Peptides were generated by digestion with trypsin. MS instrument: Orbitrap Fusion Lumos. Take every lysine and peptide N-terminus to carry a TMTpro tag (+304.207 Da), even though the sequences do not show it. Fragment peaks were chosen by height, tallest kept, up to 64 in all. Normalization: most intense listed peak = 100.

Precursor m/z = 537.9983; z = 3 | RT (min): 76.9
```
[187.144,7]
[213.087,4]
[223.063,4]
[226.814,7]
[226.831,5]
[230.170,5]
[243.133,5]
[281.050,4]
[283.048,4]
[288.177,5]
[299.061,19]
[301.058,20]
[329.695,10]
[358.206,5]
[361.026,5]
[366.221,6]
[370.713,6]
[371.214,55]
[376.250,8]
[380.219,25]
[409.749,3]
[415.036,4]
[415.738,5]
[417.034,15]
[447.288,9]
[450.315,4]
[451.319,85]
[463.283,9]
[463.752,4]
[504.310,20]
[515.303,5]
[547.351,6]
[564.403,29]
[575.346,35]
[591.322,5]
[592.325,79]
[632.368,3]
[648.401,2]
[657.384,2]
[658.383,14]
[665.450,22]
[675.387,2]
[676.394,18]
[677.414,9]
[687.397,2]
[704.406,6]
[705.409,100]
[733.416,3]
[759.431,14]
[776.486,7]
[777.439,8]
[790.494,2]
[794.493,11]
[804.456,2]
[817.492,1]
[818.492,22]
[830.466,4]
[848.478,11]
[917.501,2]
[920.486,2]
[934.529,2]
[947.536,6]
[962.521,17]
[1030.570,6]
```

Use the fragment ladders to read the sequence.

For precursor m/z 537.9983 and charge 3+: neutral mass 1610.973 Da.

Take water plus a proton (19.018) as the start and read the y series from the C-terminus:
y1 451.319: +432.301 = K(+304.21)
y2 564.403: +113.084 = L/I
y3 665.450: +101.047 = T
y4 794.493: +129.043 = E
Final y -> MH+: 817.49 = an unresolved gap

With a proton (1.007) as the starting point, the b ladder from the N-terminus reads:
b2 463.283: +462.276 = possibly A + S, or G + T, after taking off the terminal +304.21 (order not shown)
b3 592.325: +129.042 = E
b4 705.409: +113.084 = L/I
b5 818.492: +113.083 = L/I
b6 947.536: +129.044 = E
What remains between the final b ion and the whole peptide (MH+, less water)? 646.43 = an unresolved gap

Together the steps give [462.276]ELLETLK, with each open stretch written as its mass. Each L may be isoleucine.

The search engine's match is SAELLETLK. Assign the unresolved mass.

Gap 462.276 -> (tmtpro)-SA (462.276)
The whole peptide comes to 1610.974 Da, against 1610.973 measured.

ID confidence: 99%
Peak labels: internal-EL at 243.133, y1 at 451.319, b2 at 463.283, y2 at 564.403, b3 at 592.325, y3 at 665.450, a4 at 677.414, b4-H2O at 687.397, b4 at 705.409, y4-H2O at 776.486, a5 at 790.494, y4 at 794.493, b5 at 818.492, b6 at 947.536, b7-H2O at 1030.570